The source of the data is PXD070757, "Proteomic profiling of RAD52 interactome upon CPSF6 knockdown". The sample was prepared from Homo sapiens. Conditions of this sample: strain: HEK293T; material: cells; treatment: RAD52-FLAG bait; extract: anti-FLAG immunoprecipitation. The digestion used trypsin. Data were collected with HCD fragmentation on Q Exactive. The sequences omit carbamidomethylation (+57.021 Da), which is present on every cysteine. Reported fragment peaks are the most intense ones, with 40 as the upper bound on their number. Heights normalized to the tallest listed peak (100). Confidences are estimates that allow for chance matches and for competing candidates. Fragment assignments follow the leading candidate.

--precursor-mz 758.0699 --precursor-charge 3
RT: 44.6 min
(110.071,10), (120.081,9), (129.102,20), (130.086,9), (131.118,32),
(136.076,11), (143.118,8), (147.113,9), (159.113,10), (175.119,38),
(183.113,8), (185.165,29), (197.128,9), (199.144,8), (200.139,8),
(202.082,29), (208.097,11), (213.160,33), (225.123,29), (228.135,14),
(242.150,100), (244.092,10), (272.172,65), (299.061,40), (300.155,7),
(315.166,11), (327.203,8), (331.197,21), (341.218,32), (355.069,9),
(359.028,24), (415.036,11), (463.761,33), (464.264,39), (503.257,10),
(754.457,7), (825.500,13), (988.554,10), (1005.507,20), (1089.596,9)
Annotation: 147.113 y1, 331.197 y3, 754.457 y7, 825.500 y8, 988.554 y9, 1089.596 y10, 242.150 b2, 341.218 b3, 129.102 y1-18, 130.086 y1-17, 225.123 b2-17, 327.203 int QVV, 136.076 imm(Y)
Shortlist:
1. LQVVLNESNADTYAGRPLPSK, probable
Modified residues: none; Molecular formula: C99H162N28O33; Calculated mass: 2271.1859 Da; Error: +0.9 ppm; Matched intensity: 34%; Bond coverage: 8 of 20; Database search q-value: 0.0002; Residues the ladder does not order: L1-Q2, V4-D11, G15-L18, P19-S20